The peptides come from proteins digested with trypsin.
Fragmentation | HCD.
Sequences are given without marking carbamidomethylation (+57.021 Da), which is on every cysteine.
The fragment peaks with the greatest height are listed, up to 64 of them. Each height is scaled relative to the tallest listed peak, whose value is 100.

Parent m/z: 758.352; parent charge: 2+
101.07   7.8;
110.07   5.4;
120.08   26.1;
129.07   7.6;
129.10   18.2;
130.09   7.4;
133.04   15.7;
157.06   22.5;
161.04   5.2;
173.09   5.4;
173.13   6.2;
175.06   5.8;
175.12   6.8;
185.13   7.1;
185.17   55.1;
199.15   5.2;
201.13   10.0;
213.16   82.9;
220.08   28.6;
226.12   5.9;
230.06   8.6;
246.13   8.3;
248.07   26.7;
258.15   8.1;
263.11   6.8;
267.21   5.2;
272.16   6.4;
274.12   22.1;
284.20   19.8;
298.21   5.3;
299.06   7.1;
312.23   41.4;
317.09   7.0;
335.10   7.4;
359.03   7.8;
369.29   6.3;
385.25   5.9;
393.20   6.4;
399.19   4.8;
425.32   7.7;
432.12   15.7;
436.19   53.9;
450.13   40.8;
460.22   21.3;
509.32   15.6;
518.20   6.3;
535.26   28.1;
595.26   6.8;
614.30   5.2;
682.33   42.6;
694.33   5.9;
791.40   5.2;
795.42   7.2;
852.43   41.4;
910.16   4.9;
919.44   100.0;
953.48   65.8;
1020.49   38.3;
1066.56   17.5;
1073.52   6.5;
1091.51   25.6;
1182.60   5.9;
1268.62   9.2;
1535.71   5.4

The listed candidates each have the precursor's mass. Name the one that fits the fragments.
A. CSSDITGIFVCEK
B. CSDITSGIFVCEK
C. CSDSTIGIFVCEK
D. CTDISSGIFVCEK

A fits best. Matches (b and y ions) = 10 for A, 6 for B, 8 for C and 4 for D.

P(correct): 0.99
Peak annotations: 436.19 y(3) +CEK | 535.26 y(4) +V | 682.33 y(5) +F | 795.42 y(6) +I | 852.43 y(7) +G | 953.48 y(8) +T | 1066.56 y(9) +I | 1268.62 y(11) +SD | 248.07 b(2) +CS | 335.10 b(3) +S | 450.13 b(4) +D | 129.10 y(1)-H2O | 130.09 y(1)-NH3 | 258.15 y(2)-H2O | 230.06 b(2)-H2O | 317.09 b(3)-H2O | 432.12 b(4)-H2O | 133.04 a(1) | 220.08 a(2) | 272.16 internal ITG | 385.25 internal ITGI | 120.08 Imm-F